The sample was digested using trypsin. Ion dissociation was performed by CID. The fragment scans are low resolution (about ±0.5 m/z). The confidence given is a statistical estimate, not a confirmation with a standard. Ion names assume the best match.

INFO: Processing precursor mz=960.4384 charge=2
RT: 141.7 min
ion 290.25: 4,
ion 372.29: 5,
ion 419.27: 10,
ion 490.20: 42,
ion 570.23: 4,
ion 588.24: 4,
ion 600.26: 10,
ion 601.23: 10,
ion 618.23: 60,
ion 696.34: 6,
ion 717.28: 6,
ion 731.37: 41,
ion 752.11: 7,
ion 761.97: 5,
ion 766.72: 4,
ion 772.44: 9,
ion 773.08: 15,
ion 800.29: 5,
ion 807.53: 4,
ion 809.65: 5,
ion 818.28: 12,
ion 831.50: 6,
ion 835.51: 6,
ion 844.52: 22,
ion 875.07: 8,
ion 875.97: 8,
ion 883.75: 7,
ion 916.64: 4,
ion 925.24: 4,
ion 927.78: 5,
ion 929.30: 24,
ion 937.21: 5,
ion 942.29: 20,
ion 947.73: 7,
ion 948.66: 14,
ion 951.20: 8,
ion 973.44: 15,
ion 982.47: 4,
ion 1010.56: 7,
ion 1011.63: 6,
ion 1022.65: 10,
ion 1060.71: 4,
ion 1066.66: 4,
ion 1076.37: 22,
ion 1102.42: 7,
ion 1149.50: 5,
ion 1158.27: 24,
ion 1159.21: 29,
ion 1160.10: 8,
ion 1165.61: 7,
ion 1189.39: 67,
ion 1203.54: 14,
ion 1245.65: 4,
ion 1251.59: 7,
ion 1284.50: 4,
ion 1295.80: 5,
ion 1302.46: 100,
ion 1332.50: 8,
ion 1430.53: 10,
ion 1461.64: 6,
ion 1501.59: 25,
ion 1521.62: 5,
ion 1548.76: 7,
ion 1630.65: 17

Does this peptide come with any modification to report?
The answer is yes: acetylation on the N-terminus.

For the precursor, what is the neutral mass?
Applying (m/z − 1.00728) × 2 yields 1918.862 Da.

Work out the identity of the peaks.
290.25 -> y2 +DR, 419.27 -> y3 +E, 490.20 -> y4 +A, 618.23 -> y5 +Q, 731.37 -> y6 +L, 844.52 -> y7 +L, 973.44 -> y8 +E, 1102.42 -> y9 +E, 1203.54 -> y10 +T, 1332.50 -> y11 +E, 1461.64 -> y12 +E, 1548.76 -> y13 +S, 831.50 -> y14²⁺ +I, 588.24 -> b5, 717.28 -> b6 +E, 818.28 -> b7 +T, 1076.37 -> b9 +EE, 1189.39 -> b10 +L, 1302.46 -> b11 +L, 1430.53 -> b12 +Q, 1501.59 -> b13 +A, 1630.65 -> b14 +E, 600.26 -> y5-H2O, 601.23 -> y5-NH3, 570.23 -> b5-H2O, 800.29 -> b7-H2O, 929.30 -> b8-H2O, 1284.50 -> b11-H2O, 951.20 -> p-H2O²⁺

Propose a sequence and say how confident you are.
(+42.01)-SEISEETEELLQAEDR (99%)

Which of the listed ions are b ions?
b5, b6, b7, b9, b10, b11, b12, b13 and b14.

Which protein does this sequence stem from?
IRS-type PTB domain-containing protein (A0A8W8JPL8), residues 17 to 32; number of other genes with the same peptide: 3.

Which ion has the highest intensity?
m/z 1302.46: b11, the first 11 residues (SEISEETEELL), charge 1+.